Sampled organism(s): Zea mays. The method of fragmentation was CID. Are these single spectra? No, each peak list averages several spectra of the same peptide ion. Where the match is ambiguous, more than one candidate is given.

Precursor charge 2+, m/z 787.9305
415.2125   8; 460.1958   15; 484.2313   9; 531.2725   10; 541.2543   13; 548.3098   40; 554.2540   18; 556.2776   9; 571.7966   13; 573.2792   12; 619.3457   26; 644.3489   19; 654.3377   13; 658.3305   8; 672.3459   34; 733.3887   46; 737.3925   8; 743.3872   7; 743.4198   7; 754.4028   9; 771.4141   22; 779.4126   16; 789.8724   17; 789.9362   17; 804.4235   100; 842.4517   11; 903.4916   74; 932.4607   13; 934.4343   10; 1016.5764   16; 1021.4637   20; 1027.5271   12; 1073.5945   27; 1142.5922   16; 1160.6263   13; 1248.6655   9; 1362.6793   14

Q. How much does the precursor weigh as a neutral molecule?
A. Neutral mass: 1573.846 Da; formula: (m/z − 1.00728) × 2.

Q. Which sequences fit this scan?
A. LVDSSGLVANAPYLR, very high

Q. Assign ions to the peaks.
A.
ion	m/z
y4	548.31
y5	619.35
y6	733.39
y7	804.42
y8	903.49
y9	1016.58
y10	1073.59
y11	1160.63
y13	1362.68
b4	415.21
b7	672.35
b8	771.41
b9	842.45
b11	1027.53
b5-18	484.23
b6-18	541.25
b7-18	654.34
a7	644.35
a8	743.42
prec-17^2+	779.41

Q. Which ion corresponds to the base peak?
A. mz=804.4235; ion=y7; description=the last 7 residues (ANAPYLR), charge 1+

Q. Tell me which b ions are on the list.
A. b4, b7, b8, b9 and b11.

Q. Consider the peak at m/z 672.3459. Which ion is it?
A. m/z 672.3459, ion b7, the first 7 residues (LVDSSGL), charge 1+.